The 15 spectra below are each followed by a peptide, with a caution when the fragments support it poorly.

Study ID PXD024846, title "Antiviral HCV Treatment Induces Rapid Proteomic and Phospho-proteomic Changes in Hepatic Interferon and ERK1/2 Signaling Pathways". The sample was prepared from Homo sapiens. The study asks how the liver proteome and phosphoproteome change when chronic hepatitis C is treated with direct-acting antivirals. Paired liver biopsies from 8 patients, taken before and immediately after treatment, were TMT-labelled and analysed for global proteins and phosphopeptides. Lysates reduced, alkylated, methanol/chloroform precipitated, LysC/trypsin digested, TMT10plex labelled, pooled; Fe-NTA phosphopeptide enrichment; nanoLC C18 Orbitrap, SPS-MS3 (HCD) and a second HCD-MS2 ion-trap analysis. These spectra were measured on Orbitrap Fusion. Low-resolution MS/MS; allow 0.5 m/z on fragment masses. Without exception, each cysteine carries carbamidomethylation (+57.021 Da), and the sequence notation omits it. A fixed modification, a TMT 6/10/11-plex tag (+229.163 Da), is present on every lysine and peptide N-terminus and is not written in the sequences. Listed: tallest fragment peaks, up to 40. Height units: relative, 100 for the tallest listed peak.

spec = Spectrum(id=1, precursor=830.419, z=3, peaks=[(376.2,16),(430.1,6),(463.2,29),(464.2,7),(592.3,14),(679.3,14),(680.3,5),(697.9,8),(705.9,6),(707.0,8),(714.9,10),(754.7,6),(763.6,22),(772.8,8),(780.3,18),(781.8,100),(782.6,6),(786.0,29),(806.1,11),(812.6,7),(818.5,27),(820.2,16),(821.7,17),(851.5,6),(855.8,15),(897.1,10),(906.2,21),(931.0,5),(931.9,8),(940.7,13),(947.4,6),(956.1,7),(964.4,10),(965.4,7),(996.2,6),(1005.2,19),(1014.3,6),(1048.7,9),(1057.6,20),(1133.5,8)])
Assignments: no ion series assigned
ID: unassigned
Neutral mass: 2488.235 Da

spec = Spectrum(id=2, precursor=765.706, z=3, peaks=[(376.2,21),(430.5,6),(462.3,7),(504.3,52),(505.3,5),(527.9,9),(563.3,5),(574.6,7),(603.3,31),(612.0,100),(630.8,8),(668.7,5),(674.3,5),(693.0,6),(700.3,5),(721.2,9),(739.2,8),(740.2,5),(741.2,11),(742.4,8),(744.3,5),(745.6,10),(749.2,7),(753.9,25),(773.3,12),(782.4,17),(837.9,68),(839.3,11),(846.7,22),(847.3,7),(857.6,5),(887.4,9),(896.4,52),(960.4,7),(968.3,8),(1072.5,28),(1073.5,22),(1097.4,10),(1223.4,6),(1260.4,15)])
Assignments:
376.2 y1 +K
504.3 y2 +Q
603.3 y3 +V
839.3 b5
968.3 b6 +E
1097.4 b7 +E
1260.4 b8 +Y
630.8 b8^2+
674.3 b9^2+ +S
782.4 b11^2+ +DT
846.7 b12^2+ +E
896.4 b13^2+ +V
960.4 b14^2+ +Q
773.3 b11-18^2+
837.9 b12-18^2+
887.4 b13-18^2+
505.3 y2 iso1
ID: TS(+79.97)LDIEEYSDTEVQK - fair; else T(+79.97)SLDIEEYSDTEVQK - speculative
Too few site-determining ions to place the modification firmly.
Neutral mass: 2294.096 Da

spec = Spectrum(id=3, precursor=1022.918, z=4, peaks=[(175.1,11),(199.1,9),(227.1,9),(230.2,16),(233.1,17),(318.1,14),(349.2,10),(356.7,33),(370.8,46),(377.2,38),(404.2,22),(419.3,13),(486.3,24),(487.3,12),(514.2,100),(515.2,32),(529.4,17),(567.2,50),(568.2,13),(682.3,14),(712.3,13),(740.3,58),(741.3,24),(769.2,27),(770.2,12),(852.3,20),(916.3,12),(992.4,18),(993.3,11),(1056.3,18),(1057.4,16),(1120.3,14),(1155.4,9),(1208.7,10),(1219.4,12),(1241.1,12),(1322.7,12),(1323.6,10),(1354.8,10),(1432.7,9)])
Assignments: no ion series assigned
ID: no confident match
Neutral mass: 4087.643 Da

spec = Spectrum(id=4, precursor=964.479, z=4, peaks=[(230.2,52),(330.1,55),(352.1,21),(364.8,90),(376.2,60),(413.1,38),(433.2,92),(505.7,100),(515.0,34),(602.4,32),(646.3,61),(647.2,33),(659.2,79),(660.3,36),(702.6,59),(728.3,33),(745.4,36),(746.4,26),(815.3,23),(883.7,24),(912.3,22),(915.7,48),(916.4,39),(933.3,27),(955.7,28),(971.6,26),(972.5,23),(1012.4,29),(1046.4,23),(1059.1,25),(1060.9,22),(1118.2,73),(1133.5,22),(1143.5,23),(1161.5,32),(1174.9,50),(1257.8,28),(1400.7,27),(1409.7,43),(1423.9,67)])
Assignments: no ion series assigned
ID: not identified
Neutral mass: 3853.887 Da

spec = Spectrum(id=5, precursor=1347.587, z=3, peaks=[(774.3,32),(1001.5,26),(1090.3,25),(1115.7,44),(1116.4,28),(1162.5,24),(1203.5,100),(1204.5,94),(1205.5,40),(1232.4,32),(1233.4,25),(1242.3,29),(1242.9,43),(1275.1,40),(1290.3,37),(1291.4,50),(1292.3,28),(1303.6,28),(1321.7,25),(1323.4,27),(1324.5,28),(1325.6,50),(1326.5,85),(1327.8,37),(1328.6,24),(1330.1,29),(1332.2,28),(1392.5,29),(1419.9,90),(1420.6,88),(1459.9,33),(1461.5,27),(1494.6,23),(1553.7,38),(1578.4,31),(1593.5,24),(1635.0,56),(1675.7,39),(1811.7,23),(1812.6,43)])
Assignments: no ion series assigned
ID: none found
Neutral mass: 4039.739 Da

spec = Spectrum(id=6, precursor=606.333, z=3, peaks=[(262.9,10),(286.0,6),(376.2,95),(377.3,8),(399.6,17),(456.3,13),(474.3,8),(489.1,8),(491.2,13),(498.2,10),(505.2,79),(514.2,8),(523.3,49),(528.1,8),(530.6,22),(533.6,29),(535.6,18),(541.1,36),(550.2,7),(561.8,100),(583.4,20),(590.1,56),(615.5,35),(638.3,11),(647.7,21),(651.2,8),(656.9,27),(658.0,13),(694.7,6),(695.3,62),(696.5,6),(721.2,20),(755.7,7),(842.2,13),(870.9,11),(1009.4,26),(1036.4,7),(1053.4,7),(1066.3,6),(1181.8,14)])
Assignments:
376.2 y1 +K
523.3 y2 +F
638.3 y3 +D
695.3 y4 +G
1036.4 y7 +DLL
1009.4 b7
505.2 b7^2+
561.8 b8^2+ +L
590.1 b9^2+ +G
647.7 b10^2+ +D
721.2 b11^2+ +F
399.6 b6-98^2+
456.3 b7-98^2+
541.1 b9-98^2+
377.3 y1 iso1
696.5 y4 iso1
ID: AIS(+79.97)SLDLLGDFK - tentative; else AISS(+79.97)LDLLGDFK - tentative
Too few site-determining ions to place the modification firmly.
Neutral mass: 1815.977 Da

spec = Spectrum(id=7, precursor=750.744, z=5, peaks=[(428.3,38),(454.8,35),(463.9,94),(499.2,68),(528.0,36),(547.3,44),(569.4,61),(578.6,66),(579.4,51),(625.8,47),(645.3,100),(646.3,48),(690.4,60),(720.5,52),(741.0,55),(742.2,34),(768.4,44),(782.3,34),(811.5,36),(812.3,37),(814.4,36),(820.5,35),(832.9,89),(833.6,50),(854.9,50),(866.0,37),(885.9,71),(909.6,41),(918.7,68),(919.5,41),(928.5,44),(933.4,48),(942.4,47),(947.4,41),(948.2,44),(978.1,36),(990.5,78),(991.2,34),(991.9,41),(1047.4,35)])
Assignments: no ion series assigned
ID: no reliable match
Neutral mass: 3748.684 Da

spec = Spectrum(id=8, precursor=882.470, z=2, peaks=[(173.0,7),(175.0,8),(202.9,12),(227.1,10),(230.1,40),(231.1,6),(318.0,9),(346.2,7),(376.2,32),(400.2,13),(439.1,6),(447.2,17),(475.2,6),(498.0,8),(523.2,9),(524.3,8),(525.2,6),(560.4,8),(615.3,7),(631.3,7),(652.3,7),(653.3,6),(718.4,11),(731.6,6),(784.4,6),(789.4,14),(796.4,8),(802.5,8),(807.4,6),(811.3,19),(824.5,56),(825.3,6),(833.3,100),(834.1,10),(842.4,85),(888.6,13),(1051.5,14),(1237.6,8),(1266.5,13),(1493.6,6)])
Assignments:
376.2 y1 +K
447.2 y2 +A
560.4 y3 +I
631.3 y4 +A
718.4 y5 +S
789.4 y6 +A
888.6 y7 +V
1051.5 y8 +Y
1266.5 y10 +SQ
498.0 b2 +TS(+79.97)
400.2 b2-98
615.3 b4-98
833.3 precursor-98^2+
ID: TS(+79.97)SQYVASAIAK - fair; else T(+79.97)SSQYVASAIAK - speculative
Too few site-determining ions to place the modification firmly.
Neutral mass: 1762.925 Da

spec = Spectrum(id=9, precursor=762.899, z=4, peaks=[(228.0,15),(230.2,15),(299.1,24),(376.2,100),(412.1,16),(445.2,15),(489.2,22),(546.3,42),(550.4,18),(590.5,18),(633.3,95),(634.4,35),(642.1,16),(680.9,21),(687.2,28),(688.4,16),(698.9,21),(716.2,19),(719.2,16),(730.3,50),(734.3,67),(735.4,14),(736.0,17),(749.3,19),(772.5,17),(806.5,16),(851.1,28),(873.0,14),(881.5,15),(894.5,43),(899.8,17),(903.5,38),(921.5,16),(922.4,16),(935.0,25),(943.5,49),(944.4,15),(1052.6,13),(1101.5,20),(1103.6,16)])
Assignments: no ion series assigned
ID: no reliable match
Neutral mass: 3047.567 Da

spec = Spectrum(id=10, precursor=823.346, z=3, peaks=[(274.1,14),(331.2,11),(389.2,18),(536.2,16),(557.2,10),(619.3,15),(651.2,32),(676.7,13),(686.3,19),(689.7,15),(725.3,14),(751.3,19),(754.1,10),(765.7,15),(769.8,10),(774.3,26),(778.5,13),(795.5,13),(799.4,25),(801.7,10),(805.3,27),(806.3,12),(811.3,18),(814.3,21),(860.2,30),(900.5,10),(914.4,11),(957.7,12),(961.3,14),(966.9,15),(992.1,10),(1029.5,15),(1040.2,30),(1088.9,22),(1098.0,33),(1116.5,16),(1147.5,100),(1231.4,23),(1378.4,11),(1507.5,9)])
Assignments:
274.1 y2 +VR
389.2 y3 +D
536.2 y4 +F
651.2 y5 +D
961.3 y7 +T(+79.97)E
619.3 y9^2+ +FE
676.7 y10^2+ +D
331.2 b1 +T
557.2 b3 +PE
686.3 b4 +E
799.4 b5 +L
914.4 b6 +D
1029.5 b7 +D
1116.5 b8 +S
1231.4 b9 +D
1378.4 b10 +F
689.7 b10^2+
1507.5 b11 +E
754.1 b11^2+
966.9 b14^2+ +T(+79.97)ED
1040.2 b15^2+ +F
1098.0 b16^2+ +D
1147.5 b17^2+ +V
860.2 b13-98^2+
900.5 b13-18^2+
957.7 b14-18^2+
1088.9 b16-18^2+
ID: TPEELDDSDFET(+79.97)EDFDVR - firm
Neutral mass: 2467.016 Da

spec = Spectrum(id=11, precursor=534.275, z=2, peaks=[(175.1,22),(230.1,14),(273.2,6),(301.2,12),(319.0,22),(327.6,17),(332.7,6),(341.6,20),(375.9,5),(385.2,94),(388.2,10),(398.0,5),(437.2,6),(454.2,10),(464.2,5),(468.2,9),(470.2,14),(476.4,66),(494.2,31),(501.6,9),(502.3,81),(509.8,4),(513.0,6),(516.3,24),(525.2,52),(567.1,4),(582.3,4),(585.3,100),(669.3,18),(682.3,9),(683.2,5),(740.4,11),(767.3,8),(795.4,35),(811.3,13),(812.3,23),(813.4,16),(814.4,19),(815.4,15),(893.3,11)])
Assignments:
175.1 y1 +R
385.2 y3 +PL
767.3 y6 +SS(+79.97)Q
301.2 b1 +A
388.2 b2 +S
683.2 b4 +S(+79.97)Q
893.3 b6 +PL
582.3 y5-98
669.3 y6-98
585.3 b4-98
682.3 b5-98
795.4 b6-98
273.2 a1
525.2 precursor-18^2+
ID: ASS(+79.97)QPLR - good; else AS(+79.97)SQPLR - speculative
Too few site-determining ions to place the modification firmly.
Neutral mass: 1066.535 Da

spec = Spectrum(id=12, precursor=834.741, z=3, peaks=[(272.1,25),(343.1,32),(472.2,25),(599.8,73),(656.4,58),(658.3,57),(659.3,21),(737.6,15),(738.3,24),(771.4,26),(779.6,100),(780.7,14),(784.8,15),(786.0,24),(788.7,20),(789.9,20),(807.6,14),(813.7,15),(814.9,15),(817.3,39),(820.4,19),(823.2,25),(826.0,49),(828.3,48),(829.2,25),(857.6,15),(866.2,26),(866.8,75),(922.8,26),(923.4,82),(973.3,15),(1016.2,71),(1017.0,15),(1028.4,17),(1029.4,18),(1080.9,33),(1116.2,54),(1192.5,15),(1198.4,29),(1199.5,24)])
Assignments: no ion series assigned
ID: unidentified
Neutral mass: 2501.201 Da

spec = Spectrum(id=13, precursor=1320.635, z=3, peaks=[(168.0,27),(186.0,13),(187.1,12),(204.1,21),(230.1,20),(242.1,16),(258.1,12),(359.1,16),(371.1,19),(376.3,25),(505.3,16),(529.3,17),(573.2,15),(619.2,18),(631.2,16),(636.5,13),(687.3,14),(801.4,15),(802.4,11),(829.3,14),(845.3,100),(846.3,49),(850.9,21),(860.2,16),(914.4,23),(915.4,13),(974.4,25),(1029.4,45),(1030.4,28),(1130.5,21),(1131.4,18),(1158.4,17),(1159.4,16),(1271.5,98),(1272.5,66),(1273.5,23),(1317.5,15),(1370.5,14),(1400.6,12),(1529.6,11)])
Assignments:
376.3 y1 +K
505.3 y2 +E
619.2 y3 +N
845.3 y5 +PE
974.4 y6 +E
1271.5 y9 +PSL
636.5 y9^2+
1400.6 y10 +E
1529.6 y11 +E
359.1 b1 +E
573.2 b3 +TI
687.3 b4 +N
801.4 b5 +N
914.4 b6 +L
1029.4 b7 +D
1130.5 b8 +T
846.3 y5 iso1
915.4 b6 iso1
1030.4 b7 iso1
1131.4 b8 iso1
1272.5 y9 iso1
ID: ETINNLDTSS(+79.97)SDFTILQEIEEPSLEPENEK - speculative; else ETINNLDTS(+79.97)SSDFTILQEIEEPSLEPENEK - speculative; else ETINNLDTSSS(+79.97)DFTILQEIEEPSLEPENEK - speculative; else ETINNLDTSSSDFT(+79.97)ILQEIEEPSLEPENEK - speculative
Too few site-determining ions to place the modification firmly.
Neutral mass: 3958.883 Da

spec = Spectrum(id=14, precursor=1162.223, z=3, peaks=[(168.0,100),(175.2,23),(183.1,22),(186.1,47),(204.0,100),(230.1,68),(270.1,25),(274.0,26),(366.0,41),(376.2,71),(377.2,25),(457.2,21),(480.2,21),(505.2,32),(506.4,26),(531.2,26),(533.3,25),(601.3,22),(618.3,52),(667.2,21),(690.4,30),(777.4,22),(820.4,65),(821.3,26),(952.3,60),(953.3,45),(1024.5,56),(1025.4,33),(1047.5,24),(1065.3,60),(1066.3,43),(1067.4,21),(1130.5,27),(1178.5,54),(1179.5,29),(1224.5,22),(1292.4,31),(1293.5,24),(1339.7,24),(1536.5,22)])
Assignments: no ion series assigned
ID: unidentified
Neutral mass: 3483.647 Da

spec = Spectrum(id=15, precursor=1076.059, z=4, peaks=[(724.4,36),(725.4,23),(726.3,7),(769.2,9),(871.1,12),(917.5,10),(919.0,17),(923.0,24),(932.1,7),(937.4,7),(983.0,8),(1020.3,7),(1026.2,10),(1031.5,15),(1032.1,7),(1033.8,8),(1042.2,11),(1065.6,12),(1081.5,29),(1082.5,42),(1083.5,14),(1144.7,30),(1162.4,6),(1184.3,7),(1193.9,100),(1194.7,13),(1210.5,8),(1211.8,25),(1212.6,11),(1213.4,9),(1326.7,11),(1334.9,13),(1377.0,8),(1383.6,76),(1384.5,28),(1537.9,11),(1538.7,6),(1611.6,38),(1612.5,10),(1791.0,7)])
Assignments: no ion series assigned
ID: unassigned
Neutral mass: 4300.207 Da